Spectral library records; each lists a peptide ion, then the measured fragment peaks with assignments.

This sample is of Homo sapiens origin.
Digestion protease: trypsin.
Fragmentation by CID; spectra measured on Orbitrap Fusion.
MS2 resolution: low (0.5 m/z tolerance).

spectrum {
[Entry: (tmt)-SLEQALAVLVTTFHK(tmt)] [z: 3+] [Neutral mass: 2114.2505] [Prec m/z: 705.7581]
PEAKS
(230.1,6);
(257.2,5);
(330.7,5);
(376.1,36) "y1";
(379.8,16) "b5^2";
(431.8,14) "y5^2";
(436.3,37) "b6^2";
(470.9,5);
(471.7,100) "b7^2";
(472.8,5);
(481.3,7);
(495.3,4) "y2-H2O";
(499.1,4);
(512.0,7);
(513.3,73) "y2";
(514.8,4);
(521.3,80) "b8^2";
(537.9,12) "y7^2";
(559.2,4) "b3";
(577.8,49) "b9^2";
(587.4,4) "y8^2";
(599.5,5);
(608.5,4);
(618.9,4);
(623.1,6) "y9^2";
(627.3,28) "b10^2";
(632.2,6);
(633.8,5);
(648.0,4);
(656.0,8);
(658.6,4);
(659.5,5);
(660.4,48) "y3";
(669.3,9);
(674.8,5);
(675.6,7);
(677.3,5);
(678.1,16) "b11^2";
(679.4,4) "y10^2";
(681.6,8);
(683.5,5);
(684.4,5);
(685.2,10);
(686.3,5);
(687.3,23) "b4";
(688.1,14);
(689.4,10);
(690.2,6);
(693.4,11);
(694.1,18);
(695.9,7);
(696.7,24);
(697.7,6);
(713.8,4);
(728.7,5);
(732.1,4);
(756.9,5);
(758.4,19) "b5";
(759.1,6);
(761.3,27) "y4";
(763.0,5);
(766.3,7);
(768.6,6);
(770.9,5);
(774.8,4);
(777.5,4);
(780.8,9);
(784.8,7);
(790.3,24);
(791.0,7);
(792.9,16) "b13-H2O^2";
(800.5,4);
(813.4,4);
(814.0,4);
(815.6,7);
(817.3,6);
(837.4,5);
(840.6,5);
(843.9,5);
(847.7,11);
(850.6,4);
(856.6,5);
(862.3,38) "y5";
(863.4,8) "y5 isotope";
(870.3,16) "b14^2";
(871.4,15);
(889.2,5);
(893.8,7);
(899.7,4);
(942.3,26) "b7";
(943.4,12) "b7 isotope";
(961.7,25) "y6";
(979.3,13);
(980.1,4);
(1041.5,22) "b8";
(1042.6,8) "b8 isotope";
(1074.8,12) "y7";
(1154.9,14);
(1253.7,5) "b10";
(1254.4,4)
}
Assignment confidence: 99%

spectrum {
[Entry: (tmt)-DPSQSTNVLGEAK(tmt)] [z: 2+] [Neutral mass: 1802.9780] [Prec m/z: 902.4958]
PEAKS
(345.2,62) "b1";
(376.3,18) "y1";
(447.3,39) "y2";
(529.3,8) "b3";
(576.3,11) "y3";
(629.3,6) "a4";
(633.3,49) "y4";
(634.3,6) "y4 isotope";
(650.1,8);
(657.3,17) "b4";
(714.2,5);
(716.0,6);
(721.4,7);
(726.1,4);
(728.4,6) "y5-H2O";
(730.5,14) "y12^2";
(731.7,7);
(744.4,7) "b5";
(746.5,40) "y5";
(747.5,7) "y5 isotope";
(756.4,4);
(770.3,4);
(780.1,4);
(782.3,6);
(787.0,4);
(788.9,21);
(795.2,13);
(802.0,4);
(812.3,4);
(814.8,4);
(816.7,5);
(817.7,5);
(821.0,5);
(825.1,13);
(827.5,11) "y6-H2O";
(829.0,5);
(830.2,4);
(836.4,6);
(838.2,4);
(845.6,24) "y6";
(848.3,6);
(849.2,7);
(852.9,6);
(855.6,5);
(857.2,5);
(858.7,5);
(861.4,13);
(862.5,4);
(864.3,15);
(866.3,5);
(867.2,11);
(870.5,35);
(872.2,5);
(873.6,4);
(874.4,6);
(875.1,8);
(875.8,7);
(877.6,6);
(878.3,7);
(879.4,8);
(880.4,20);
(881.3,11);
(883.3,36);
(884.5,57);
(885.6,19);
(886.4,8);
(887.3,14);
(887.9,5);
(889.8,5);
(890.7,8);
(891.9,5);
(893.8,44) "parent-H2O^2";
(942.3,4);
(957.6,4);
(959.4,28) "b7";
(961.0,4);
(963.5,4);
(1010.8,44);
(1029.7,4);
(1030.7,5);
(1042.6,5) "y8-H2O";
(1058.6,30) "b8";
(1060.5,13) "y8";
(1129.0,4);
(1147.7,27) "y9";
(1171.6,28) "b9";
(1172.6,4) "b9 isotope";
(1228.6,4) "b10";
(1258.9,4);
(1275.6,5);
(1357.7,31) "b11";
(1428.8,15) "b12";
(1441.8,5) "y12-H2O";
(1442.8,6) "y12-NH3";
(1460.1,100);
(1575.0,8);
(1647.0,15);
(1647.9,6);
(1648.9,12);
(1649.9,15)
}
Assignment confidence: 99%